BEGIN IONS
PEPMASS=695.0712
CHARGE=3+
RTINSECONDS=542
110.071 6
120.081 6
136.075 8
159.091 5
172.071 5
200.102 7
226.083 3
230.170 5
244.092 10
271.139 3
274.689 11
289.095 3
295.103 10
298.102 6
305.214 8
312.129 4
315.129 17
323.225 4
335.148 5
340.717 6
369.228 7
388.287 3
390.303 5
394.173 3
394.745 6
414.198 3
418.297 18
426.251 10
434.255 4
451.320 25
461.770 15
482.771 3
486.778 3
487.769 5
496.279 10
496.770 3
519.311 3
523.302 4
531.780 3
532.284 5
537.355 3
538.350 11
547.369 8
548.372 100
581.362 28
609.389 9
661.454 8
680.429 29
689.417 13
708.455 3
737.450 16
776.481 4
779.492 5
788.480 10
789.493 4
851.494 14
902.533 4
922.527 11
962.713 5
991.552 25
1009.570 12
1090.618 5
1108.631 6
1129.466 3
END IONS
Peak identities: 451.320 -> y1 +K(+304.21) | 548.372 -> y2 +P | 274.689 -> y2++ | 661.454 -> y3 +I | 776.481 -> y4 +D | 418.297 -> b1 +(+304.21)-I | 581.362 -> b2 +Y | 680.429 -> b3 +V | 737.450 -> b4 +G | 851.494 -> b5 +N | 922.527 -> b6 +A | 1009.570 -> b7 +S | 1108.631 -> b8 +V | 991.552 -> b7-H2O | 1090.618 -> b8-H2O | 390.303 -> a1 | 172.071 -> internal GN | 200.102 -> internal AQ | 244.092 -> internal QD | 271.139 -> internal VGN | 315.129 -> internal AQD | 414.198 -> internal VAQD | 136.075 -> Imm-Y | 305.214 -> intact tag
Ranked matches:
1) (+304.21)-IYVGNASVAQDIPK(+304.21), 99%
Mods: a TMTpro tag on the N-terminus and a TMTpro tag on K14
Molecular formula: C82[13C]14H157N19[15N]4O27
Error: -2.5 ppm
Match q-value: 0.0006
Protein's organism: Homo sapiens
Precursor neutral mass: 2082.192 Da
Probable second peptide in the scan: (+304.21)-VDVAVNC(+57.02)AGIAVASK(+304.21)/3 at m/z 694.73, with 519.311 -> b2 | 538.350 -> y2 | 609.389 -> y3 | 689.417 -> b4 | 708.455 -> y4 | 779.492 -> y5 | 788.480 -> b5

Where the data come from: The sample material stems from Homo sapiens. Cleavage enzyme: trypsin. The peptide ions were fragmented by HCD; the mass spectrometer was Orbitrap Astral.